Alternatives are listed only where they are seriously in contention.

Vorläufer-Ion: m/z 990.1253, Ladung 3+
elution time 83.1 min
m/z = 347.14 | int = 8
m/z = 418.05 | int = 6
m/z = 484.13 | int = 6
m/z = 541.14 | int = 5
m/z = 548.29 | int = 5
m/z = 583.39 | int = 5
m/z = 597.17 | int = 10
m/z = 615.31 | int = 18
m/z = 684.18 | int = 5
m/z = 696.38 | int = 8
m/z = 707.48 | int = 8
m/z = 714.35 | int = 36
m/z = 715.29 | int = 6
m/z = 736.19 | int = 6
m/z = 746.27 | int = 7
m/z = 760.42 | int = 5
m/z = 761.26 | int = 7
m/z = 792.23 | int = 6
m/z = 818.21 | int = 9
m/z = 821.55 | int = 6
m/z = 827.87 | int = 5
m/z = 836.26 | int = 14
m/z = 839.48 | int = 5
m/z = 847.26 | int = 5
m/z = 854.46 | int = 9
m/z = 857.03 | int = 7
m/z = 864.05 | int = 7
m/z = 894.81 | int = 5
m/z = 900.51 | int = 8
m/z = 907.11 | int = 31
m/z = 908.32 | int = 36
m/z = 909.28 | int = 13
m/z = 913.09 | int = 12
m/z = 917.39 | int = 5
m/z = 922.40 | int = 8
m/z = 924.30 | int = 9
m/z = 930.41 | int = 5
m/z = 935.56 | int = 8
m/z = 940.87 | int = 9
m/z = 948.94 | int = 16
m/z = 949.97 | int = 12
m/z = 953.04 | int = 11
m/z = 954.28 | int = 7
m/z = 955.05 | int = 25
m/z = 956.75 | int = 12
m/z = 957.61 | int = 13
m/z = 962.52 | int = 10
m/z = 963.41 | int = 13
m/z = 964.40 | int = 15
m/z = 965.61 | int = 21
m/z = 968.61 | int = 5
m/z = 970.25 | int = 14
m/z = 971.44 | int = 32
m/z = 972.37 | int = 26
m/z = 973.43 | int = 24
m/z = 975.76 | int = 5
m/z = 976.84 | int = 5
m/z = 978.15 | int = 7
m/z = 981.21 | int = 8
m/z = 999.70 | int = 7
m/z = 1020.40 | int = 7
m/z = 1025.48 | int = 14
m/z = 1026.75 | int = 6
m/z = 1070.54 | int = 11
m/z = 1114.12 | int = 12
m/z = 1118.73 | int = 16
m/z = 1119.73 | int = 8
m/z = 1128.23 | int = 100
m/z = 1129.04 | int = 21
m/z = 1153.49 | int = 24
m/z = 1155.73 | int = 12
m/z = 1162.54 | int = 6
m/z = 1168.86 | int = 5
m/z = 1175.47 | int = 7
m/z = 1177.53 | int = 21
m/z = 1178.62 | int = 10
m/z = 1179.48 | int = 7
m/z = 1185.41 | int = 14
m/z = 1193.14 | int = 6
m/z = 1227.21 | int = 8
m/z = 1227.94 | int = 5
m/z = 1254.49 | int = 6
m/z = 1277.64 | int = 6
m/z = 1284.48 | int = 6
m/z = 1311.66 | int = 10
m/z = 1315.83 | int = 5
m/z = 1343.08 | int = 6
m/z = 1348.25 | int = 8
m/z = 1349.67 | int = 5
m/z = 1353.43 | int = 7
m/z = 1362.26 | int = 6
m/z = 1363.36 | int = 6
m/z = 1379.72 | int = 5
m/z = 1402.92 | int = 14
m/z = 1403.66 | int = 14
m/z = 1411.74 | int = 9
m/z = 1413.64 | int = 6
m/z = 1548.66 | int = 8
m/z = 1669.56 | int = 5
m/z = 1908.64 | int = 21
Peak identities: 347.14 = y(3) +TVK; 836.26 = y(7); 907.11 = y(8) +A; 908.32 = y(16)++; 1128.23 = y(20)++; 1177.53 = y(21)++ +V; 1227.21 = y(22)++ +V; 615.31 = b(6); 714.35 = b(7) +V; 1025.48 = b(10) +PDV; 1153.49 = b(11) +Q; 1311.66 = b(24)++; 1362.26 = b(25)++ +T; 1411.74 = b(26)++ +V; 818.21 = y(7)-H2O; 963.41 = y(17)-H2O++; 597.17 = b(6)-H2O; 696.38 = b(7)-H2O; 940.87 = b(18)-H2O++; 1070.54 = y(9) or y(19)-H2O++; 715.29 = b(7) iso1
Leading candidate: VISSEVVPDVQPAMDAMEYAEC[Carbamidomethyl]EATVK
Est. probability: 90%
Next best: none
Explained intensity: 35%; Cleavages seen: 10 of 26; Precursor neutral mass: 2967.354 Da; Residues the ladder does not order: V1-E5, P8-V10, P12-Y19, E21-A24

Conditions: The protease here was trypsin. Ion dissociation was performed by CID. Expect fragment mass errors of up to 0.5 m/z.